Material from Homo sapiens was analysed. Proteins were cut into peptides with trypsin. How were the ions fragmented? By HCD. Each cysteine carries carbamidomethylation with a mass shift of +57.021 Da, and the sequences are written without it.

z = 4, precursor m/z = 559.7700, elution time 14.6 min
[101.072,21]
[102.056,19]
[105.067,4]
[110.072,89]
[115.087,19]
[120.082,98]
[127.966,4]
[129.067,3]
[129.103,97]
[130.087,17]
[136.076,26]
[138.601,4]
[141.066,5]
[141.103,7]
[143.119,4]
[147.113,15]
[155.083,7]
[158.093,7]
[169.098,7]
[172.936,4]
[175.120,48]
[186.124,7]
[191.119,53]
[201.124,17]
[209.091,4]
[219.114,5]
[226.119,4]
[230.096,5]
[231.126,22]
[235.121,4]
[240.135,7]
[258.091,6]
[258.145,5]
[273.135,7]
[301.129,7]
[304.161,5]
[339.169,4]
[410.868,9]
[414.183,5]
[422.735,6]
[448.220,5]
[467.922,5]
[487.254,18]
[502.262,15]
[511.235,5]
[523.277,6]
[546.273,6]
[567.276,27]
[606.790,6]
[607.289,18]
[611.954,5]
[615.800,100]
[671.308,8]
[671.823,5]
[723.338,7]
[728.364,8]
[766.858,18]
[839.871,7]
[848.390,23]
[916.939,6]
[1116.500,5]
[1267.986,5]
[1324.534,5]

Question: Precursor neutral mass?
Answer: 2235.051 Da, found by subtracting 1.00728 from the m/z and multiplying the difference by 4.

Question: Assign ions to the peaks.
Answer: 175.120 [y_1], 304.161 [y_2], 502.262 [y_4], 422.735 [y_7^2], 487.254 [y_8^2], 567.276 [y_9^2], 615.800 [y_10^2], 410.868 [y_10^3], 723.338 [y_12^2], 766.858 [y_13^2], 848.390 [y_14^2], 219.114 [b_2], 158.093 [y_1-17], 728.364 [y_6-17], 1116.500 [y_9-17], 606.790 [y_10-18^2], 607.289 [y_10-17^2], 671.308 [y_11-17^2], 839.871 [y_14-17^2], 523.277 [b_5-18], 191.119 [a_2], 186.124 [internal-GK], 226.119 [internal-QP], 230.096 [internal-PC-28], 258.091 [internal-PC], 273.135 [internal-HY-28], 301.129 [internal-HY], 101.072 [Imm-Q], 102.056 [Imm-E], 110.072 [Imm-H], 120.082 [Imm-F], 136.076 [Imm-Y]

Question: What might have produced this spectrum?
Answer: AFGKHYSSQPCEVSRPTER
Certainty: 99%

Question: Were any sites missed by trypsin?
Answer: Yes; the enzyme missed 1, after K4.

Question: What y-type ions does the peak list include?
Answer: y1, y2, y4, y7, y8, y9, y10, y12, y13 and y14.

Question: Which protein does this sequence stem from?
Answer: Signal transducer and activator of transcription 4 (STAT4, Q14765), residues 670 to 688.

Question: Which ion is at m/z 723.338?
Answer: The peak at m/z 723.338 is the ion y_12^2, which here means the last 12 residues (SQPCEVSRPTER), charge 2+.